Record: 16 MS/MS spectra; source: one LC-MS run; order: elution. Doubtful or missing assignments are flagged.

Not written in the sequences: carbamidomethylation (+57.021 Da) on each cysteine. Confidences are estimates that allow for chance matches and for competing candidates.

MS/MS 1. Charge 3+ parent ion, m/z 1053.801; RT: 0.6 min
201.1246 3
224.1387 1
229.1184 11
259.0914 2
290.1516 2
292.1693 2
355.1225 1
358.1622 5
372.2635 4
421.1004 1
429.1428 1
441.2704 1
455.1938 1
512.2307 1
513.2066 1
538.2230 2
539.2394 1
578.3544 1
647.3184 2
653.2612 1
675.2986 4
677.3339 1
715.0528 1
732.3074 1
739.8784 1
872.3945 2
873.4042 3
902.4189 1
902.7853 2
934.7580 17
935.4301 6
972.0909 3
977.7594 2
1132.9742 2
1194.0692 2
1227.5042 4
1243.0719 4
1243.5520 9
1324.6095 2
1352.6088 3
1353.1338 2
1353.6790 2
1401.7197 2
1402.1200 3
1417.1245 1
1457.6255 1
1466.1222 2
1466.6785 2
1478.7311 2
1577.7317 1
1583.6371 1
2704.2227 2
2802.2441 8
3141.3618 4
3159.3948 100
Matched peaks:
mz,ion
372.2635,y3 +PKK
1243.0719,y22(2+)
2802.2441,y25 +PGY
1466.1222,y26(2+) +E
977.7594,y26(3+)
229.1184,b2 +VE
358.1622,b3 +E
512.2307,b5 +PG
675.2986,b6 +Y
732.3074,b7 +G
1583.6371,b14
1478.7311,y14-H3PO4
739.8784,y14-H3PO4(2+)
1194.0692,y22-H3PO4(2+)
2704.2227,y25-H3PO4
1352.6088,y25-H3PO4(2+)
1417.1245,y26-H3PO4(2+)
1457.6255,y26-NH3(2+)
201.1246,a2
3159.3948,precursor
653.2612,internal PGYGYD
Rank 1: VEEPGYGYDQQTSEPTSLESGTQHS[+79.9663]PKK
P(correct): 0.65
Alternative assignments: VEEPGYGYDQQTSEPTSLES[+79.9663]GTQHSPKK, 0.10; VEEPGYGYDQQTSEPTSLESGT[+79.9663]QHSPKK, 0.05; VEEPGYGYDQQTSEPTS[+79.9663]LESGTQHSPKK, 0.05
Positional isomers that this scan does not fully resolve.

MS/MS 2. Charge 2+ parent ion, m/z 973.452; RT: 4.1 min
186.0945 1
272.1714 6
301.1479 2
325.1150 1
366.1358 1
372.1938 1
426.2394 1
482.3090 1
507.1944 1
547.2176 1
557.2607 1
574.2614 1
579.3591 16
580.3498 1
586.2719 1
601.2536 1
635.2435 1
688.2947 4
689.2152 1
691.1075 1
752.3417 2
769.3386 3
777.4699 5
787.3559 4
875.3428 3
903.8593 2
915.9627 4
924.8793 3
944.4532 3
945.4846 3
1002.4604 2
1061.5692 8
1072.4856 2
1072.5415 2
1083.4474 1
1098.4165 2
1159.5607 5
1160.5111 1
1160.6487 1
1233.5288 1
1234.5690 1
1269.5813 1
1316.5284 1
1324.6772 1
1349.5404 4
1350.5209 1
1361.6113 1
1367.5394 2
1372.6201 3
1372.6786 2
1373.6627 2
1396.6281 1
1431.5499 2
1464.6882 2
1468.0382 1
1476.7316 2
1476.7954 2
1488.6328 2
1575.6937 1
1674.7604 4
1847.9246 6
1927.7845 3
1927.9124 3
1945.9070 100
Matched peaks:
mz,ion
272.1714,y2 +PR
482.3090,y4 +PL
579.3591,y5 +P
777.4699,y7 +PT
944.4532,y8 +S[+79.9663]
1159.5607,y11 +SGA
1372.6786,y14 +GGV
301.1479,b3 +VSN
372.1938,b4 +A
688.2947,b8
787.3559,b9 +V
1002.4604,b12 +SGA
1367.5394,b15 +S[+79.9663]PT
1674.7604,b18 +PPL
1061.5692,y11-H3PO4
1160.6487,y12-H3PO4
1476.7316,y16-H3PO4
769.3386,b9-H2O
1269.5813,b15-H3PO4
1349.5404,b15-H2O
1350.5209,b15-NH3
1945.9070,precursor
Rank 1: VSNASDGGVSGAS[+79.9663]PTPPLPR
P(correct): 0.98
Calculated mass: 1944.8942 Da; Bonds covered: 10 of 19; Residues whose order the peaks leave open: V1-N3, S5-D6, S10-A12, P14-T15, P17-L18, P19-R20

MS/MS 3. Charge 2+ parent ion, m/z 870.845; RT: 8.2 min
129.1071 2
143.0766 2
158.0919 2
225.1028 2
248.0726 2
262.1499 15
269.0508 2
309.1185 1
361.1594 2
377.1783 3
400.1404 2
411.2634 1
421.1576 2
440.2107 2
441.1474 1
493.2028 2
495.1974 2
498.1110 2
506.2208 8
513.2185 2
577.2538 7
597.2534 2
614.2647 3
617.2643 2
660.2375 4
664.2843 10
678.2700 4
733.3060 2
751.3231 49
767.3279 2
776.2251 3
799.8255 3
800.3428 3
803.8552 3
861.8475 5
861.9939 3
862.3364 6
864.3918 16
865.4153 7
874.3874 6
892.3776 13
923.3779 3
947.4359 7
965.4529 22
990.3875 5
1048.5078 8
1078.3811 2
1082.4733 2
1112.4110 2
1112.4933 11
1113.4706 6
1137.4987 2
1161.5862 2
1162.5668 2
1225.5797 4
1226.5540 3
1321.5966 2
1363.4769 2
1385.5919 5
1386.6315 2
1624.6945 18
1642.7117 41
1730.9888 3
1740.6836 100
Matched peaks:
mz,ion
262.1499,y2 +SR
377.1783,y3 +D
506.2208,y4 +E
577.2538,y5 +A
664.2843,y6 +S
751.3231,y7 +S
864.3918,y8 +I
965.4529,y9 +T
1112.4933,y10 +M[+15.9949]
1225.5797,y11 +L
1385.5919,y12 +C
269.0508,b2 +S[+79.9663]T
776.2251,b6
158.0919,y1-NH3
733.3060,y7-H2O
947.4359,y9-H2O
1321.5966,y12-CH4SO
498.1110,b4-H2O
678.2700,b6-H3PO4
892.3776,b8-H3PO4
1137.4987,b11-H3PO4
861.8475,precursor-H2O(2+)
862.3364,precursor-NH3(2+)
1740.6836,precursor
421.1576,internal CLM[+15.9949]
Rank 1: S[+79.9663]TSCLM[+15.9949]TISSAEDSR
P(correct): 0.65
Alternative assignments: ST[+79.9663]SCLM[+15.9949]TISSAEDSR, 0.30
Positional isomers that this scan does not fully resolve.

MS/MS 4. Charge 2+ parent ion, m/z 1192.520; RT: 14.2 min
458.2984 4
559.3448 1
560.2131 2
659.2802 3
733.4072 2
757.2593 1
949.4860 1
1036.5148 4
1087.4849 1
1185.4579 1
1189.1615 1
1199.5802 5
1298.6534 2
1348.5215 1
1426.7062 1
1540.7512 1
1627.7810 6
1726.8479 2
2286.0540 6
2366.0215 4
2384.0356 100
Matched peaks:
mz,ion
458.2984,y4
559.3448,y5 +T
733.4072,y7 +SS
949.4860,y9 +SE
1036.5148,y10 +S
1199.5802,y11 +Y
1298.6534,y12 +V
1426.7062,y13 +Q
1540.7512,y14 +N
1627.7810,y15 +S
1726.8479,y16 +V
757.2593,b7
1185.4579,b11
1348.5215,b12 +Y
560.2131,b6-H3PO4
659.2802,b7-H3PO4
1087.4849,b11-H3PO4
2384.0356,precursor
Rank 1: S[+79.9663]QSM[+15.9949]GAVSNQVYSSESSTPTLK
P(correct): 0.65
Alternative assignments: SQS[+79.9663]M[+15.9949]GAVSNQVYSSESSTPTLK, 0.35
Positional isomers that this scan does not fully resolve.

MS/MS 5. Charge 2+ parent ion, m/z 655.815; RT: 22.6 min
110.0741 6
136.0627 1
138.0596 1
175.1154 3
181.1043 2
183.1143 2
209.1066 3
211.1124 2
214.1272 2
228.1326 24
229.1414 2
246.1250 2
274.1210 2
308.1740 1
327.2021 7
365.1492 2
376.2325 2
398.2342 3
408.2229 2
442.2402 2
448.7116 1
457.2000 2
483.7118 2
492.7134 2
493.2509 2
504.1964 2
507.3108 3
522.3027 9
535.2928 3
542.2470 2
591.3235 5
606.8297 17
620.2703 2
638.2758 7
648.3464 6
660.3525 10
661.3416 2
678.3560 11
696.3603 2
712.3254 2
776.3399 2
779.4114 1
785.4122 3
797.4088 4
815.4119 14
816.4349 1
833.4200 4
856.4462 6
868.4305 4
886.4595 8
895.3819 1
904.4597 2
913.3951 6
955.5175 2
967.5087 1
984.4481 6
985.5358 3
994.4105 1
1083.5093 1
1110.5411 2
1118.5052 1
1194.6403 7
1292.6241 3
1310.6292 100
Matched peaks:
mz,ion
522.3027,y4
776.3399,y6 +SS[+79.9663]
913.3951,y7 +H
457.2000,y7(2+)
984.4481,y8 +A
492.7134,y8(2+)
1083.5093,y9 +V
542.2470,y9(2+)
228.1326,b2 +LN
327.2021,b3 +V
398.2342,b4 +A
535.2928,b5 +H
591.3235,y5-H3PO4
678.3560,y6-H3PO4
815.4119,y7-H3PO4
895.3819,y7-H2O
886.4595,y8-H3PO4
483.7118,y8-H2O(2+)
985.5358,y9-H3PO4
1118.5052,b10-H2O
606.8297,precursor-H3PO4(2+)
1310.6292,precursor
308.1740,internal VAH
110.0741,Imm-H
Rank 1: LNVAHSS[+79.9663]FSLR
P(correct): 0.90
Calculated mass: 1309.6180 Da; Bonds covered: 5 of 10; Residues whose order the peaks leave open: L1-N2, S6-S7, F8-R11

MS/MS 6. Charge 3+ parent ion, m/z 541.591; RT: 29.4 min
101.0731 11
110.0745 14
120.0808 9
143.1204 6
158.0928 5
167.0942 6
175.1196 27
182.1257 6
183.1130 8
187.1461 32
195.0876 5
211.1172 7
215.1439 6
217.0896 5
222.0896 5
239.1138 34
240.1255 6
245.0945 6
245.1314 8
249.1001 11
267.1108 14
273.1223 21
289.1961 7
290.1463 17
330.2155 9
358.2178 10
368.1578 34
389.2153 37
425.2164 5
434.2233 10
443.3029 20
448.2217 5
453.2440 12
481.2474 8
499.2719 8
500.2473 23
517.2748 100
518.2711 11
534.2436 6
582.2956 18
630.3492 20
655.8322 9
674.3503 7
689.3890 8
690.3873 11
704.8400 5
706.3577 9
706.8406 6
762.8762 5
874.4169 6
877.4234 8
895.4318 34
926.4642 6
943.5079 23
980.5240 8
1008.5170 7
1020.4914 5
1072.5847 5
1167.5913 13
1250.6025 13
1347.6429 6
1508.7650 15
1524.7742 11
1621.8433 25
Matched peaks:
mz,ion
175.1196,y1 +R
290.1463,y2 +D
389.2153,y3 +V
517.2748,y4 +Q
453.2440,b4
582.2956,b5 +E
158.0928,y1-NH3
273.1223,y2-NH3
500.2473,y4-NH3
943.5079,y8-H3PO4
655.8322,y11-H3PO4(2+)
895.4318,b8-H3PO4
448.2217,b8-H3PO4(2+)
1008.5170,b9-H3PO4
187.1461,a2
239.1138,internal TH
249.1001,internal HE-H2O
267.1108,internal HE
368.1578,internal THE
120.0808,Imm-F
Rank 1: TLTHEPS[+79.9663]FIQVDR
P(correct): 0.99
Calculated mass: 1621.7501 Da; Bonds covered: 6 of 12; Residues whose order the peaks leave open: T1-H4, P6-I9

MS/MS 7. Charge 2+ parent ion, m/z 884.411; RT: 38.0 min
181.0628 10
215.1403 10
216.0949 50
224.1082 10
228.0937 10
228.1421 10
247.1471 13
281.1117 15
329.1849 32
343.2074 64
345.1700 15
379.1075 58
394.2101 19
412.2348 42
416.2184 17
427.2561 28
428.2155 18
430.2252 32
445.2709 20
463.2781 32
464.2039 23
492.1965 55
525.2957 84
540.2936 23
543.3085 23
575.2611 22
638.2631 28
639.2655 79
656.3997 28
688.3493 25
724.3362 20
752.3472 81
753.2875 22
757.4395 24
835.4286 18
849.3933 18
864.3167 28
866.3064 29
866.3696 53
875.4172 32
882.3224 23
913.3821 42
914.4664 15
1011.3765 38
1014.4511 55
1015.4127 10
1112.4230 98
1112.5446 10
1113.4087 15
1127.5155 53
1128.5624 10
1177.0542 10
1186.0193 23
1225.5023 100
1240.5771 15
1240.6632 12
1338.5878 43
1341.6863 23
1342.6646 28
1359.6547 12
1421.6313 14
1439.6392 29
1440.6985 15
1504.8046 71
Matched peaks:
mz,ion
343.2074,y3 +PAR
638.2631,y6 +GAS[+79.9663]
753.2875,y7 +D
882.3224,y8 +E
1011.3765,y9 +E
1112.4230,y10 +T
1225.5023,y11 +L
1338.5878,y12 +I
1439.6392,y13 +T
216.0949,b2 +TN
329.1849,b3 +I
430.2252,b4 +T
543.3085,b5 +I
656.3997,b6 +L
757.4395,b7 +T
412.2348,y4-H3PO4
492.1965,y4-H2O
540.2936,y6-H3PO4
864.3167,y8-H2O
1014.4511,y10-H3PO4
1127.5155,y11-H3PO4
1421.6313,y13-H2O
525.2957,b5-H2O
1112.5446,b10-H2O
835.4286,precursor-H3PO4(2+)
875.4172,precursor-H2O(2+)
215.1403,internal IT
Rank 1: TNITILTEEDGAS[+79.9663]PAR
P(correct): 0.99
Calculated mass: 1766.8088 Da; Bonds covered: 10 of 15; Residues whose order the peaks leave open: T1-N2, G11-S13, P14-R16

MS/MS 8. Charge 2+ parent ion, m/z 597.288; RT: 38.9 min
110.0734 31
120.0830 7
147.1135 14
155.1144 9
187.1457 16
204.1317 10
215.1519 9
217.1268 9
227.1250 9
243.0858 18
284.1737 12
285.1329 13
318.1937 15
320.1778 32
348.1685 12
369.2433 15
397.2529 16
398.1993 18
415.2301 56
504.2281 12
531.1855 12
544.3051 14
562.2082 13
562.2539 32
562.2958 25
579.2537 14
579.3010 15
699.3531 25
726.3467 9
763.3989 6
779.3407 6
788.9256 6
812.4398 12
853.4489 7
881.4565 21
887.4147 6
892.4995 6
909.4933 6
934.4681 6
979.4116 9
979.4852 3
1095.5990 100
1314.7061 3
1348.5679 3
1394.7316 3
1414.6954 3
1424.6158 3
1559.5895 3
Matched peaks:
mz,ion
147.1135,y1 +K
204.1317,y2 +G
415.2301,y4 +PN
562.2958,y5 +F
699.3531,y6 +H
812.4398,y7 +I
779.3407,b6
398.1993,y4-NH3
881.4565,y8-H2O
110.0734,Imm-H
120.0830,Imm-F
Rank 1: T[+79.9663]ISIHFPNGK
P(correct): 0.55
Alternative assignments: TIS[+79.9663]IHFPNGK, 0.45
Positional isomers that this scan does not fully resolve.

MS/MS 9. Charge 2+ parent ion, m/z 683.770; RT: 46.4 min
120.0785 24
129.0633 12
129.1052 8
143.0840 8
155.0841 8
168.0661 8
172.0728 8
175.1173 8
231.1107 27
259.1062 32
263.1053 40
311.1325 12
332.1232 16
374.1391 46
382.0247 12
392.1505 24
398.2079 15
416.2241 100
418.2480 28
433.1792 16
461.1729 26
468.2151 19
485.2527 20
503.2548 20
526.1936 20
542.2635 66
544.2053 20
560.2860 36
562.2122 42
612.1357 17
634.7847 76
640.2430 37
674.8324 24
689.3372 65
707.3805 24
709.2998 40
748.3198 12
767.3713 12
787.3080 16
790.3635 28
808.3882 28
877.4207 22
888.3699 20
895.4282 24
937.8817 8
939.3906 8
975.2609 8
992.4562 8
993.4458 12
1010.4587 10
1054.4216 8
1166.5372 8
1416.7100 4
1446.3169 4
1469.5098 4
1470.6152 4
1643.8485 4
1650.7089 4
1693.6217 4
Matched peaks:
mz,ion
175.1173,y1 +R
416.2241,y4 +PGS
640.2430,y6 +GS[+79.9663]
787.3080,y7 +F
888.3699,y8 +T
392.1505,b3 +[+42.0106]-SFD
398.2079,y4-H2O
485.2527,y5-H3PO4
542.2635,y6-H3PO4
689.3372,y7-H3PO4
877.4207,y9-H3PO4
992.4562,y10-H3PO4
259.1062,b2-H2O
374.1391,b3-H2O
461.1729,b4-H2O
562.2122,b5-H2O
634.7847,precursor-H3PO4(2+)
120.0785,Imm-F
Rank 1: [+42.0106]-SFDSTFGS[+79.9663]PGSR
P(correct): 0.95
Calculated mass: 1365.5238 Da; Bonds covered: 6 of 11; Residues whose order the peaks leave open: S1-D3, G7-S8, P9-S11

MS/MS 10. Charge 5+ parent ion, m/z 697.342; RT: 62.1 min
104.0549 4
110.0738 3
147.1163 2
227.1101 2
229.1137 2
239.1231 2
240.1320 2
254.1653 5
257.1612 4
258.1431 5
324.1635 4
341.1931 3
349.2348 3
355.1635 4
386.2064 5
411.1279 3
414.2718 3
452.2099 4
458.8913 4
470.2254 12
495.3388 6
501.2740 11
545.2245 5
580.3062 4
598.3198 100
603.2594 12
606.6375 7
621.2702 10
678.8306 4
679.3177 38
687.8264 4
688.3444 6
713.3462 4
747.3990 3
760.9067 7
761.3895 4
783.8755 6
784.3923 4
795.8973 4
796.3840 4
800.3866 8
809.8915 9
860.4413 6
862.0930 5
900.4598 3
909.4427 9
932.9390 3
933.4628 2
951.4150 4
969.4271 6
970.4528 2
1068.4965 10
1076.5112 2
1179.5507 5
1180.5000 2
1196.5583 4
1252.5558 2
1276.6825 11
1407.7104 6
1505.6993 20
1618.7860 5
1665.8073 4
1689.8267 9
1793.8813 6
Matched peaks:
mz,ion
501.2740,y4
598.3198,y5 +P
713.3462,y6 +D
800.3866,y7 +S
783.8755,y14(2+)
1665.8073,y15 +V
1793.8813,y16 +Q
932.9390,y17(2+) +A
254.1653,b2 +RP
495.3388,b4 +LK
687.8264,b12(2+)
458.8913,b12(3+)
1505.6993,b13 +M
1618.7860,b14 +L
809.8915,b14(2+)
1689.8267,b15 +A
909.4427,b16(2+) +Q
606.6375,b16(3+)
862.0930,b23(3+)
257.1612,y2-H2O
258.1431,y2-NH3
386.2064,y3-H2O
580.3062,y5-H2O
349.2348,b3-H2O
1276.6825,b12-H3PO4
678.8306,b12-H2O(2+)
679.3177,b12-NH3(2+)
1407.7104,b13-H3PO4
760.9067,b14-H3PO4(2+)
860.4413,b16-H3PO4(2+)
341.1931,internal PSR
355.1635,internal PEQ
104.0549,Imm-M
110.0738,Imm-H
Rank 1: RPLKPSRS[+79.9663]DAADMLAQVESNHTVVSDPPEQK
P(correct): 0.50
Alternative assignments: RPLKPS[+79.9663]RSDAADMLAQVESNHTVVSDPPEQK, 0.40
Positional isomers that this scan does not fully resolve.

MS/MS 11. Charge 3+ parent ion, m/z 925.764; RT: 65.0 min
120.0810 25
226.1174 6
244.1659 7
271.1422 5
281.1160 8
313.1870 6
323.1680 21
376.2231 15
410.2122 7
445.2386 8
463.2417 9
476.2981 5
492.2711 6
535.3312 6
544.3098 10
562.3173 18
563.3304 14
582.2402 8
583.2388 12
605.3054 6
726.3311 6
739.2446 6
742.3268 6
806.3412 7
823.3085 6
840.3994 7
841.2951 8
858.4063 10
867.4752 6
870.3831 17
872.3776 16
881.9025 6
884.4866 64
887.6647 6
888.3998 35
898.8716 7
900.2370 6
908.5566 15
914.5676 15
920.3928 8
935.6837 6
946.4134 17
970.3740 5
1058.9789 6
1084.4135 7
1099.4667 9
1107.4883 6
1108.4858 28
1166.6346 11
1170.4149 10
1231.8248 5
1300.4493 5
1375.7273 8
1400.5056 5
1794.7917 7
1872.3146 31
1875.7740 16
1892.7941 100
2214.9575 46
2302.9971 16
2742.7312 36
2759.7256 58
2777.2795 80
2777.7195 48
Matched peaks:
mz,ion
244.1659,y2 +PK
1170.4149,y10
1400.5056,y12 +TE
946.4134,y17(2+)
1107.4883,y20(2+) +PPQ
376.2231,b3 +VLY
562.3173,b5 +VS
884.4866,b8 +PPQ
313.1870,y3-H3PO4
742.3268,y7-H3PO4
544.3098,b5-H2O
867.4752,b8-NH3
Rank 1: VLYVSPPQPPSPITESNEEEGNS[+79.9663]PK
P(correct): 0.70
Alternative assignments: VLYVSPPQPPSPITES[+79.9663]NEEEGNSPK, 0.20
Positional isomers that this scan does not fully resolve.

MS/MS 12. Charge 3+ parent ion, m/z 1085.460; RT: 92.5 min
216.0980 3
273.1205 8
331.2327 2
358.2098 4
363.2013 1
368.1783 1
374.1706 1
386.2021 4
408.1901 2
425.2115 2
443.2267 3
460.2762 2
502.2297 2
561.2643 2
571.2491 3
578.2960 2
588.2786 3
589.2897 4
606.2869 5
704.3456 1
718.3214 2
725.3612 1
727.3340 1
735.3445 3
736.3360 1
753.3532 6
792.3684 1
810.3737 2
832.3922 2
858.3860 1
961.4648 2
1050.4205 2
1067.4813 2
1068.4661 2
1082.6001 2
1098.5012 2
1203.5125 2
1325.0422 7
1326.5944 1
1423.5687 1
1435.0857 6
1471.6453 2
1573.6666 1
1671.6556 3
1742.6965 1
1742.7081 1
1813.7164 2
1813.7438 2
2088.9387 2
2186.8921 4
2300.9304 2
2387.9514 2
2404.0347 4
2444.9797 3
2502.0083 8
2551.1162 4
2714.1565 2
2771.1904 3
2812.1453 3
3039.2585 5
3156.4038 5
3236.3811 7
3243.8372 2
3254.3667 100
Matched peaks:
mz,ion
331.2327,y3 +ALK
460.2762,y4 +E
704.3456,y6 +DE
832.3922,y7 +Q
1098.5012,y9 +HE
1423.5687,y12 +GS[+79.9663]T
1671.6556,y14 +TM[+15.9949]
1742.6965,y15 +A
1813.7438,y16 +A
2186.8921,y19 +PFE
2300.9304,y20 +N
2387.9514,y21 +S
2444.9797,y22 +G
2502.0083,y23 +G
1325.0422,y24(2+) +F
2812.1453,y25 +Y
1435.0857,y26(2+) +G
3039.2585,y28 +GL
216.0980,b2 +SQ
273.1205,b3 +G
386.2021,b4 +L
443.2267,b5 +G
606.2869,b6 +Y
753.3532,b7 +F
810.3737,b8 +G
1068.4661,b11 +GSN
408.1901,y7-NH3(2+)
1573.6666,y14-H3PO4
858.3860,y16-H3PO4(2+)
2088.9387,y19-H3PO4
2404.0347,y23-H3PO4
2551.1162,y24-H3PO4
2714.1565,y25-H3PO4
2771.1904,y26-H3PO4
425.2115,b5-H2O
588.2786,b6-H2O
735.3445,b7-H2O
736.3360,b7-NH3
792.3684,b8-H2O
358.2098,a4
578.2960,a6
725.3612,a7
3254.3667,precursor
374.1706,internal PFE
Rank 1: SQGLGYFGGSNPFEAATM[+15.9949]GS[+79.9663]THEQDEEALK
P(correct): 0.60
Alternative assignments: SQGLGYFGGSNPFEAATM[+15.9949]GST[+79.9663]HEQDEEALK, 0.35
Positional isomers that this scan does not fully resolve.

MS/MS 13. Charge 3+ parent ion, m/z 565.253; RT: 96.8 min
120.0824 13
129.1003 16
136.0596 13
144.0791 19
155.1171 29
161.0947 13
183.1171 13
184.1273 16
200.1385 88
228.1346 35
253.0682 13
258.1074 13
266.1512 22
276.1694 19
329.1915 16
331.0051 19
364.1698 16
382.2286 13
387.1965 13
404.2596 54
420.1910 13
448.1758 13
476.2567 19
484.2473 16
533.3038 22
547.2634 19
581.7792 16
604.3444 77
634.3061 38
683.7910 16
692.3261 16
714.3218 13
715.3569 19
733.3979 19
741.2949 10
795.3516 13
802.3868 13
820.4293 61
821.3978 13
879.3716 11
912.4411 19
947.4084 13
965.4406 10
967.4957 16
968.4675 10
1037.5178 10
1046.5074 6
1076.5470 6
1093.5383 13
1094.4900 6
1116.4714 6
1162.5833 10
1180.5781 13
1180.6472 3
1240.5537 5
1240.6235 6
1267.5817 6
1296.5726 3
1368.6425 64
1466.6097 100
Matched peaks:
mz,ion
404.2596,y3 +TRK
533.3038,y4 +E
604.3444,y5 +A
733.3979,y6 +E
820.4293,y7 +S
967.4957,y8 +F
484.2473,y8(2+)
1466.6097,y13
228.1346,b2 +NL
1116.4714,y9-H2O
1093.5383,y10-H3PO4
547.2634,y10-H3PO4(2+)
1180.5781,y11-H3PO4
1267.5817,y12-H3PO4
634.3061,y12-H3PO4(2+)
1368.6425,y13-H3PO4
200.1385,a2
120.0824,Imm-F
Rank 1: NLTSSGS[+79.9663]FSEAETRK
P(correct): 0.75
Alternative assignments: NLTSS[+79.9663]GSFSEAETRK, 0.10; NLTS[+79.9663]SGSFSEAETRK, 0.10
Positional isomers that this scan does not fully resolve.

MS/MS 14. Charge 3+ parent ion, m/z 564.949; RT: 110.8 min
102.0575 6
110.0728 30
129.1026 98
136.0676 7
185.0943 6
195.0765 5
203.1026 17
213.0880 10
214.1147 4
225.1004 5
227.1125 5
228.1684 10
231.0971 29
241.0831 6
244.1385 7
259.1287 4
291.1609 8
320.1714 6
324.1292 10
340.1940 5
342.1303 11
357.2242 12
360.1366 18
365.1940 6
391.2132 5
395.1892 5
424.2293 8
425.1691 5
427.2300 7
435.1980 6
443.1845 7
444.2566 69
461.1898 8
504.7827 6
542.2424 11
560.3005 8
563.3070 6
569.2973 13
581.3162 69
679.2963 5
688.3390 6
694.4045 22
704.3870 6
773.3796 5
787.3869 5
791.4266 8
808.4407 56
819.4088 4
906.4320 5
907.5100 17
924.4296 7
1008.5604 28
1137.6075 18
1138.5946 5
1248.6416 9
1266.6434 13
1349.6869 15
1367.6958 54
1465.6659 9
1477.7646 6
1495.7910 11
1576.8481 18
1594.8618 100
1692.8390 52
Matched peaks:
mz,ion
542.2424,y4
679.2963,y5 +H
906.4320,y7 +NL
1465.6659,y12
228.1684,b2 +VK
688.3390,b6
244.1385,y2-H3PO4
357.2242,y3-H3PO4
444.2566,y4-H3PO4
581.3162,y5-H3PO4
291.1609,y5-H3PO4(2+)
694.4045,y6-H3PO4
808.4407,y7-H3PO4
907.5100,y8-H3PO4
1008.5604,y9-H3PO4
504.7827,y9-H3PO4(2+)
1137.6075,y10-H3PO4
1266.6434,y11-H3PO4
1367.6958,y12-H3PO4
1495.7910,y13-H3PO4
569.2973,b5-H2O
1692.8390,precursor
203.1026,internal TE-CO
213.0880,internal TE-H2O
225.1004,internal HS
231.0971,internal TE
365.1940,internal NLH
461.1898,internal TEET
110.0728,Imm-H
Rank 1: VKTEETVNLHSLS[+79.9663]R
P(correct): 0.95
Calculated mass: 1691.8244 Da; Bonds covered: 5 of 13; Residues whose order the peaks leave open: V1-K2, T3-T6, N8-L9, S11-R14

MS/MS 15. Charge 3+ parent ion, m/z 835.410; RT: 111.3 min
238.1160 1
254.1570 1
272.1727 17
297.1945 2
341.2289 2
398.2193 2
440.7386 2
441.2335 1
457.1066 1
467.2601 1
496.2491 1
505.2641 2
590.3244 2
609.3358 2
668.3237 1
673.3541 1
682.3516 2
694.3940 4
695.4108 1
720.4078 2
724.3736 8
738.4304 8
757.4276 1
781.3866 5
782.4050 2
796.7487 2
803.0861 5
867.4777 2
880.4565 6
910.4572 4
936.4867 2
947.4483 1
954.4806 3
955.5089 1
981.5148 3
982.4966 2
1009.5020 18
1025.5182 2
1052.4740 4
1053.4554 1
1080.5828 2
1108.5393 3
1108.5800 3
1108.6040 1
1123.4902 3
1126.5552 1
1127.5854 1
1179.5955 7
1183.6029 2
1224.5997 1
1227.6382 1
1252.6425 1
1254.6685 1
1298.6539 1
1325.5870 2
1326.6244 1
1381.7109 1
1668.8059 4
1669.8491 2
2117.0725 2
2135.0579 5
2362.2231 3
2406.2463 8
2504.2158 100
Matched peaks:
mz,ion
272.1727,y2 +PR
668.3237,y5 +KTS[+79.9663]
1052.4740,y9
1325.5870,y12 +TTA
341.2289,b3 +RLA
609.3358,b6 +GPN
724.3736,b7 +D
781.3866,b8 +G
880.4565,b9 +V
440.7386,b9(2+)
1009.5020,b10 +E
505.2641,b10(2+)
1108.5800,b11 +V
1179.5955,b12 +A
1381.7109,b14 +TT
1668.8059,b17 +ASE
738.4304,y7-H3PO4
867.4777,y8-H3PO4
947.4483,y8-H2O
1025.5182,y10-H3PO4
1227.6382,y12-H3PO4
1298.6539,y13-H3PO4
496.2491,b10-H2O(2+)
682.3516,b14-H2O(2+)
910.4572,b19-NH3(2+)
2135.0579,b22-H3PO4
981.5148,a10
1080.5828,a11
2504.2158,precursor
Rank 1: RLAGPNDGVEVATTASEPAKTS[+79.9663]PR
P(correct): 0.95
Alternative assignments: RLAGPNDGVEVATTASEPAKT[+79.9663]SPR, 0.05
Positional isomers that this scan does not fully resolve.
Calculated mass: 2503.2068 Da; Bonds covered: 13 of 23; Residues whose order the peaks leave open: R1-A3, G4-N6, S16-E17, P18-A19, K20-S22, P23-R24

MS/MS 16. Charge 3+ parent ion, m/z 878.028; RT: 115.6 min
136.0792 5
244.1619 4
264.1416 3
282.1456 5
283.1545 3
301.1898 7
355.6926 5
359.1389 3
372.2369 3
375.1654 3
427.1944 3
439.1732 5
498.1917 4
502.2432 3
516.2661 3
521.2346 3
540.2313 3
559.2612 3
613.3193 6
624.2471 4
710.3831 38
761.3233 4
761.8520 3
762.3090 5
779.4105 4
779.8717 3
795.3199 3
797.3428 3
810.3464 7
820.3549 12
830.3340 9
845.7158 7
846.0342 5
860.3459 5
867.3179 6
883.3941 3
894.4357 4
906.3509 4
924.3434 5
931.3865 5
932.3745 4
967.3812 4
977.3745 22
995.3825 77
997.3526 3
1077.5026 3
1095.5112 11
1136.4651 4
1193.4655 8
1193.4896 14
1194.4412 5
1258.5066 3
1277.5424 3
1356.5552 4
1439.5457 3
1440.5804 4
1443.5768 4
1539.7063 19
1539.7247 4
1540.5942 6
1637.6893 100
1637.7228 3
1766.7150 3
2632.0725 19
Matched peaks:
mz,ion
244.1619,y2 +PK
301.1898,y3 +G
613.3193,y7
710.3831,y8 +P
355.6926,y8(2+)
540.2313,y11(2+) +SDS[+79.9663]
1136.4651,y12 +G
1193.4896,y13 +G
1356.5552,y14 +Y
1443.5768,y15 +S
1637.6893,y17 +PP
439.1732,b3 +M[+15.9949]YQ
624.2471,b6 +GGA
867.3179,b9 +GGE
924.3434,b10 +G
995.3825,b11 +A
779.4105,y9-H3PO4
860.3459,y9-NH3
894.4357,y10-H3PO4
1095.5112,y13-H3PO4
762.3090,y16-NH3(2+)
1539.7063,y17-H3PO4
810.3464,y17-H2O(2+)
375.1654,b3-CH4SO
906.3509,b10-H2O
931.3865,b11-CH4SO
977.3745,b11-H2O
1258.5066,b14-H2O
2632.0725,precursor
282.1456,internal PPS
Rank 1: M[+15.9949]YQGGAGGEGAPPSYGGSDS[+79.9663]PPSGAGPK
P(correct): 0.90
Alternative assignments: M[+15.9949]YQGGAGGEGAPPSYGGS[+79.9663]DSPPSGAGPK, 0.05
Positional isomers that this scan does not fully resolve.
Calculated mass: 2631.0585 Da; Bonds covered: 14 of 27; Residues whose order the peaks leave open: M1-Q3, G4-A6, G7-E9, S18-S20, P22-A25, P27-K28

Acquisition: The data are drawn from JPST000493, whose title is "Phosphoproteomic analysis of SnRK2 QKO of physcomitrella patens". Sample conditions: organism: Physcomitrella patens. Protein digestion was performed with trypsin. Spectra were acquired on TripleTOF 5600.